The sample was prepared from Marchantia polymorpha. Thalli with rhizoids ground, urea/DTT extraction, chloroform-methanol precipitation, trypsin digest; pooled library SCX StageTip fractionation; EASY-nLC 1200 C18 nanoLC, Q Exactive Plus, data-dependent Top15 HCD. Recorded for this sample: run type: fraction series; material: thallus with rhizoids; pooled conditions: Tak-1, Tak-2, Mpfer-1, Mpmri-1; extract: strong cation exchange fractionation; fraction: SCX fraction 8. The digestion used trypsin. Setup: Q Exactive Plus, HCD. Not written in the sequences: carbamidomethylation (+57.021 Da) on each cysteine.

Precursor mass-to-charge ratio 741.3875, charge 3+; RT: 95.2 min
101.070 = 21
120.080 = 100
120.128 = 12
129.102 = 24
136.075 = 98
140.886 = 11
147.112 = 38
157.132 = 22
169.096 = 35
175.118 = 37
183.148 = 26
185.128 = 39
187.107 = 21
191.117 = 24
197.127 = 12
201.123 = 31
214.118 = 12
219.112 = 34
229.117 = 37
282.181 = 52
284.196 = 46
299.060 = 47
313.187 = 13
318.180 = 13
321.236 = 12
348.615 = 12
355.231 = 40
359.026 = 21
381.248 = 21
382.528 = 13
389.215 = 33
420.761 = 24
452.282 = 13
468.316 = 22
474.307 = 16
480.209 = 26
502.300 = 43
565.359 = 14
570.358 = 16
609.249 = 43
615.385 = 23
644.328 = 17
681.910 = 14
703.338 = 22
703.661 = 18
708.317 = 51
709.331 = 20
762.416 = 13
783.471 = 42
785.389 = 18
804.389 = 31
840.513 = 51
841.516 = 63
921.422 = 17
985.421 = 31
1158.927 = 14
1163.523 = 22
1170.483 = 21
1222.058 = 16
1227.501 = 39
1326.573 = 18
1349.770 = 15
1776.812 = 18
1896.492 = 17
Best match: FAIGLLPAIVGGQNYVEAM[Oxidation]DK
Chance of being right: 0.99
Share of listed intensity explained: 51%
Cleavages seen: 11 of 20
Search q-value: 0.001
Protein: Phytoene dehydrogenase (AXG93_2255s1080, A0A176W9U0)
Organism: Marchantia polymorpha
Fragment annotation:
mz,ion
147.112,y1
480.209,y4
609.249,y5
708.317,y6
985.421,y8
1326.573,y12
804.389,y15 2+
219.112,b2
389.215,b4
502.300,b5
615.385,b6
783.471,b8
129.102,y1-H2O
921.422,y8-CH4SO
1163.523,y11-CH4SO
191.117,a2
474.307,a5
214.118,internal VGG
282.181,internal LPA
284.196,internal IGL
355.231,internal AIGL
381.248,internal GLLP
101.070,imm Q
120.080,imm F
136.075,imm Y